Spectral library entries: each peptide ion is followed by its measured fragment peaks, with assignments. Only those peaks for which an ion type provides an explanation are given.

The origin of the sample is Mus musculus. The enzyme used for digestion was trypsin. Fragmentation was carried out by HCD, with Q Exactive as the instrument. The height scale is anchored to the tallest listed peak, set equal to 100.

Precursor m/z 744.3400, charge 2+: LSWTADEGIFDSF
143.118 (8) "internal GI-CO"
159.091 (58) "imm. W"
166.086 (100) "y1"
171.112 (4) "internal GI"
173.128 (6) "a2"
175.071 (14) "internal DS-CO"
187.071 (6) "internal AD"
201.122 (8) "b2"
203.066 (23) "internal DS"
235.107 (33) "y2-H2O"
245.076 (5) "internal DE"
253.118 (77) "y2"
256.107 (4) "internal SW-H2O"
263.102 (50) "internal FD"
274.118 (8) "internal SW"
300.154 (7) "internal EGI"
302.097 (17) "internal DEG"
350.134 (35) "y3-H2O"
357.154 (8) "internal SWT-H2O"
368.146 (7) "y3"
369.191 (13) "b3-H2O"
373.134 (4) "internal ADEG"
375.166 (5) "internal SWT"
415.183 (7) "internal DEGI"
417.161 (4) "internal TADE"
446.205 (4) "internal SWTA"
470.240 (6) "b4-H2O"
488.249 (5) "b4"
497.201 (14) "y4-H2O"
515.214 (7) "y4"
541.277 (8) "b5-H2O"
559.283 (5) "b5"
656.299 (6) "b6-H2O"
674.312 (5) "b6"
785.350 (4) "b7-H2O"
842.368 (15) "b8-H2O"
860.380 (13) "b8"
955.457 (4) "b9-H2O"
Confidence in the match: confident

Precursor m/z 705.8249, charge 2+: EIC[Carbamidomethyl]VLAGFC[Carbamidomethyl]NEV
133.043 (100) "imm. C(cam)"
215.138 (44) "a2"
229.118 (40) "y2-H2O"
242.150 (11) "internal LAG"
243.133 (20) "b2"
365.128 (23) "internal GFC[Carbamidomethyl]"
373.191 (33) "internal IC[Carbamidomethyl]V"
385.153 (92) "b3-H2O"
403.164 (66) "b3"
404.122 (43) "internal C[Carbamidomethyl]NE"
422.151 (7) "internal FC[Carbamidomethyl]N"
436.163 (8) "internal AGFC[Carbamidomethyl]"
444.230 (8) "internal C[Carbamidomethyl]VLA"
484.222 (33) "b4-H2O"
502.235 (38) "b4"
504.179 (15) "y4-NH3"
521.201 (11) "y4"
615.320 (13) "b5"
651.245 (7) "y5-NH3"
668.348 (11) "b6-H2O"
686.348 (9) "b6"
743.380 (15) "b7"
890.459 (9) "b8"
Confidence in the match: confident